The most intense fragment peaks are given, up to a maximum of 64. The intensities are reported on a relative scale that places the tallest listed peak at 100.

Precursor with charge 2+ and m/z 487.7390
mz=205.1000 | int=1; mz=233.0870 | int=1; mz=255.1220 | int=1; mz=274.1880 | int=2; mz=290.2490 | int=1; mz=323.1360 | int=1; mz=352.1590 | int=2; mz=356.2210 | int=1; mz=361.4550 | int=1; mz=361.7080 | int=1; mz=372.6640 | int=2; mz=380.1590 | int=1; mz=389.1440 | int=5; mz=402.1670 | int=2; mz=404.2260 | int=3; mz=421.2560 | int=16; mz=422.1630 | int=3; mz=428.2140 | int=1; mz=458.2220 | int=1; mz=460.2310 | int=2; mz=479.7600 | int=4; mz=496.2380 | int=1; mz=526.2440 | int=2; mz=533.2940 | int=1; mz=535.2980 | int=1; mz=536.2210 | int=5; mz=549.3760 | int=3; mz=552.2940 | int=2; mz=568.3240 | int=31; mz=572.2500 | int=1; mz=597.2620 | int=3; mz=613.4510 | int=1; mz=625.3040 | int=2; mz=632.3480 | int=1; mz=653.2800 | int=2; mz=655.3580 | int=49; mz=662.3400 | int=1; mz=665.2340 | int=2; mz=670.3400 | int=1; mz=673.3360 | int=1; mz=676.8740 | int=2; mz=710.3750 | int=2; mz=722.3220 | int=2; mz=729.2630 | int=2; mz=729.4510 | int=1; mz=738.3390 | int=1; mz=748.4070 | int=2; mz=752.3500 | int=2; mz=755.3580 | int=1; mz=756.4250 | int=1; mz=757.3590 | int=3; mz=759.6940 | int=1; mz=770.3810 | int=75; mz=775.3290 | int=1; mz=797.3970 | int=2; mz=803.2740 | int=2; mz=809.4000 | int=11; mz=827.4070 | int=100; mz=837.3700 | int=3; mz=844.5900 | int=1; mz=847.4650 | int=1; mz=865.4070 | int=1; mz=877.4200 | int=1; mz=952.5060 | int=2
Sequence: FGDSFFVR
Match confidence: almost certain
Calculated monoisotopic mass: 973.4658 Da; Precursor mass error: -2.4 ppm; Backbone bonds with an ion: 6 of 7; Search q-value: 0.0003; From protein: YaiO beta-barrel domain-containing protein (Fjoh_3923, A5FCY8); Location: 368-375; Precursor neutral mass: 973.463 Da; Order taken from the database: V7-R8
Marked peaks: [(274.19, "y2"), (421.26, "y3"), (568.32, "y4"), (655.36, "y5"), (770.38, "y6"), (827.41, "y7"), (205.10, "b2"), (404.23, "y3-17"), (809.40, "y7-18"), (389.14, "b4-18"), (536.22, "b5-18")]

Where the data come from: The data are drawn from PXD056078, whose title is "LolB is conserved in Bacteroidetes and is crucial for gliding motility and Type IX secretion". Taxon: Flavobacterium johnsoniae. Digestion protease: trypsin. The spectra were recorded on timsTOF Pro.